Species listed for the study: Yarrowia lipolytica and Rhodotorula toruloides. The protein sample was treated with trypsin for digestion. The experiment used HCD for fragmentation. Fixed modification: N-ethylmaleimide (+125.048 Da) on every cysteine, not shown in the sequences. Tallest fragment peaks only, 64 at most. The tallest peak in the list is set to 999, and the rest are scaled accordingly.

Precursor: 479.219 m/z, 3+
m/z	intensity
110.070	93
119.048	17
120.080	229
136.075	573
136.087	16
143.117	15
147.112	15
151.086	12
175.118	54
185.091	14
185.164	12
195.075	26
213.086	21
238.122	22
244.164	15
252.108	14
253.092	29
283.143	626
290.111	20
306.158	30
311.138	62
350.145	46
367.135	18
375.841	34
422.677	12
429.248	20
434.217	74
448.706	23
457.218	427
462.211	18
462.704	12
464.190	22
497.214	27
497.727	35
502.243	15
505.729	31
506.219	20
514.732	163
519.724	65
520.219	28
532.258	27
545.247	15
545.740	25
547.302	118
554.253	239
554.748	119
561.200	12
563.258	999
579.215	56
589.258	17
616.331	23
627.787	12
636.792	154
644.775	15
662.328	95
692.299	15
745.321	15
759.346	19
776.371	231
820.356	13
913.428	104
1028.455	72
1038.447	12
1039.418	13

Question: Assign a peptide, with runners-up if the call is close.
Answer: YFPDHNDLQMR
Confidence: 99%

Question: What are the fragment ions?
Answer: 110.070 immonium H, 120.080 immonium F, 136.075 immonium Y, 175.118 y1, 185.091 int(PD-CO), 213.086 int(PD), 252.108 int(HN), 253.092 int(DH), 283.143 a2, 306.158 y2, 311.138 b2, 350.145 int(PDH), 367.135 int(DHN), 375.841 y9^3+, 434.217 y3, 448.706 y7-NH3^2+, 457.218 y7^2+, 464.190 int(PDHN), 497.214 int(FPDH), 505.729 y8-H2O^2+, 506.219 y8-NH3^2+, 514.732 y8^2+, 547.302 y4, 554.253 y9-H2O^2+, 554.748 y9-NH3^2+, 563.258 y9^2+, 579.215 int(PDHND), 627.787 y10-H2O^2+, 636.792 y10^2+, 662.328 y5, 692.299 int(PDHNDL), 759.346 y6-NH3, 776.371 y6, 913.428 y7, 1028.455 y8